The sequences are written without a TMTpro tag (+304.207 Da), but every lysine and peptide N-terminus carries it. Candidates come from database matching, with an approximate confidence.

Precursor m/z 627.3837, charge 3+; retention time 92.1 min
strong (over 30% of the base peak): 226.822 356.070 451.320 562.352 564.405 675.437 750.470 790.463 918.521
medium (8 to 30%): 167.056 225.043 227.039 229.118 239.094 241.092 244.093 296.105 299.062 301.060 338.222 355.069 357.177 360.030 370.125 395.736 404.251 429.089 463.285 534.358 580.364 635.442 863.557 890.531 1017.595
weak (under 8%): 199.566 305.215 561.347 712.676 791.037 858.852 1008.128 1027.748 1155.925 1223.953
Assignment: TGVLDQVLDALK - 99%
Modifications: only the fixed ones | Chemical formula: C72[13C]14H148N16[15N]4O25 | Monoisotopic mass: 1879.1276 Da | Share of listed intensity explained: 58% | Backbone bonds with an ion: 10 of 11 | Observed mass: 1879.129 Da | Residues the ladder does not order: T1-G2
Fragment assignments: int(LD) (229.118), int(DQ) (244.093), tag ion (305.215), int(LDQ) (357.177), y1 (451.320), b2 (463.285), a3 (534.358), b3 (562.352), y2 (564.405), y3 (635.442), b4 (675.437), y4 (750.470), b5 (790.463), y5 (863.557), a6 (890.531), b6 (918.521), b7 (1017.595)

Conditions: Peptides were produced with trypsin as the protease. Spectrometer: Orbitrap Fusion Lumos.